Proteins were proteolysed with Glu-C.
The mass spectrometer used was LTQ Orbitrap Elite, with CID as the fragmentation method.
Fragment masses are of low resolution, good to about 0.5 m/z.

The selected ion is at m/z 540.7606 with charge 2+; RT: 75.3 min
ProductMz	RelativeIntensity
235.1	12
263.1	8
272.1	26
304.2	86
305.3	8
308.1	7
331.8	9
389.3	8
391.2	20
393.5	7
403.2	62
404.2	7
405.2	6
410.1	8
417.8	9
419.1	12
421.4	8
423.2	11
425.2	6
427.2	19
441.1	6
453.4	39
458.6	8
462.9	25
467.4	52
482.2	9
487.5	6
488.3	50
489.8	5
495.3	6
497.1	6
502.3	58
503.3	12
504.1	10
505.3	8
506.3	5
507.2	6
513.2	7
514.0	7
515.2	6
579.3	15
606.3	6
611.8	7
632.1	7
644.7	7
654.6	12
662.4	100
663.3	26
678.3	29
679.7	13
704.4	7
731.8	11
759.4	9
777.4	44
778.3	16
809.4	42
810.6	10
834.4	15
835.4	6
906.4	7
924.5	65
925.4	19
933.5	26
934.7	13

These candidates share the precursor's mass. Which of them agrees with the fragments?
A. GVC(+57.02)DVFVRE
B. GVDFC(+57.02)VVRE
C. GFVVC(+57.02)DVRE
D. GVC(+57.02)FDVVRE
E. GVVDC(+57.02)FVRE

B (GVDFC(+57.02)VVRE).

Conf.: 99%
What each peak is: 662.4 y5 | 304.2 y2 | 924.5 y7 | 403.2 y3 | 502.3 y4 | 467.4 b8²⁺ | 777.4 b7 | 809.4 y6 | 678.3 b6 | 933.5 b8 | 272.1 b3 | 663.3 y5 isotope | 462.9 y7²⁺ | 391.2 a4 | 925.4 y7 isotope | 778.3 b7 isotope | 579.3 b5 | 419.1 b4 | 503.3 y4 isotope | 759.4 b7-H2O | 331.8 y5²⁺ | 404.2 y3 isotope | 906.4 y7-H2O